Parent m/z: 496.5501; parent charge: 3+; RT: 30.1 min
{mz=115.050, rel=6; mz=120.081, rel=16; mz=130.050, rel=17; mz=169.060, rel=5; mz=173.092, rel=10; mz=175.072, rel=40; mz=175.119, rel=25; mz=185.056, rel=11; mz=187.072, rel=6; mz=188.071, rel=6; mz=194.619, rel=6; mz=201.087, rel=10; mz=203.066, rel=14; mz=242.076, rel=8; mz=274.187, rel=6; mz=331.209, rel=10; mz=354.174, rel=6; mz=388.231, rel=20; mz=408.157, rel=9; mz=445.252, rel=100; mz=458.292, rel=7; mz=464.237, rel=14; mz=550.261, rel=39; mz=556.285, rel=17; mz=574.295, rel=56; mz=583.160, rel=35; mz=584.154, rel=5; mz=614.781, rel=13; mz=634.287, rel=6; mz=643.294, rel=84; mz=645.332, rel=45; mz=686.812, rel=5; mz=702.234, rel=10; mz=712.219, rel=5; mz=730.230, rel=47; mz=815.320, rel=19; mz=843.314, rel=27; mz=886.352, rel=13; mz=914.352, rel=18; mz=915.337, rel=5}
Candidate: NGAGEDNQQENKPS [probable]
Formula: C57H90N20O27; Theoretical neutral mass: 1486.6284 Da; Precursor error: +0.0 ppm; Intensity explained: 40%; Bond coverage: 4 of 13; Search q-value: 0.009; From protein: Zinc finger protein 532 (ZNF532, Q9HCE3); Protein positions: 1238-1251; Species: Homo sapiens; Observed mass: 1486.628 Da; Residues the ladder does not order: N1-Q9, P13-S14
Matched peaks: 331.209 (y3), 445.252 (y4), 464.237 (y8-NH3^2), 556.285 (y5-H2O), 574.295 (y5), 614.781 (y11-NH3^2), 634.287 (b12-H2O^2), 643.294 (b12^2), 914.352 (b9)

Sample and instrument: Sampled organism(s): Homo sapiens. Experimental condition: material: blood serum; clinical group: healthy; extract: endogenous peptides (below 10 kDa ultrafiltrate, C18 desalted). Proteolytic digestion was not part of the sample preparation. The peptides were measured on Q Exactive HF.